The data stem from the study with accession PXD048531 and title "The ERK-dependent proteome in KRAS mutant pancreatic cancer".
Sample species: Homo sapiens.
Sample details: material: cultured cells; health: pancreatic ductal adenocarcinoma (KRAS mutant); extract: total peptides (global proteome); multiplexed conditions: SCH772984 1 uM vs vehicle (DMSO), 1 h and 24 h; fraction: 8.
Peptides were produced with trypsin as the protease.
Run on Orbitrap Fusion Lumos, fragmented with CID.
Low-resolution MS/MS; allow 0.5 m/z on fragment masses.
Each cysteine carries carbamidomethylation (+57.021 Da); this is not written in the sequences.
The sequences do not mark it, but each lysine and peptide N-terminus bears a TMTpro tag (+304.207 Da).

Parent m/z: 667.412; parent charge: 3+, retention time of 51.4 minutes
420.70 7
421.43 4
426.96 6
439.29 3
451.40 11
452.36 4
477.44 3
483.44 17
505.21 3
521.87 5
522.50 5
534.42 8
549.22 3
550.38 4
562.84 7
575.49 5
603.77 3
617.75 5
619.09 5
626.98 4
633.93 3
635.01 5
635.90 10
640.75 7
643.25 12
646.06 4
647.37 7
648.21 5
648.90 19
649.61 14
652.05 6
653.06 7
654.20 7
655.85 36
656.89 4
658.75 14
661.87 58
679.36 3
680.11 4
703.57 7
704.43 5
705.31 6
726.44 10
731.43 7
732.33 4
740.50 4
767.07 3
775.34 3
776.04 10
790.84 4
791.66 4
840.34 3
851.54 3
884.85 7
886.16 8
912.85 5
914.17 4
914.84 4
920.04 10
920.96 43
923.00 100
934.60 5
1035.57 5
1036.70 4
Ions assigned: 451.40 y1, 550.38 y2, 679.36 y3, 851.54 y5, 1035.57 y7, 483.44 b3 2+, 452.36 y1 M+1, 1036.70 y7 M+1
Candidates:
1) DKLPSTAEVK (0.90)
Matched intensity: 9%; Bonds covered: 5 of 9; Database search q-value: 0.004; Source protein: Nuclear factor NF-kappa-B p100 subunit (NFKB2, Q00653); Measured neutral mass: 1999.214 Da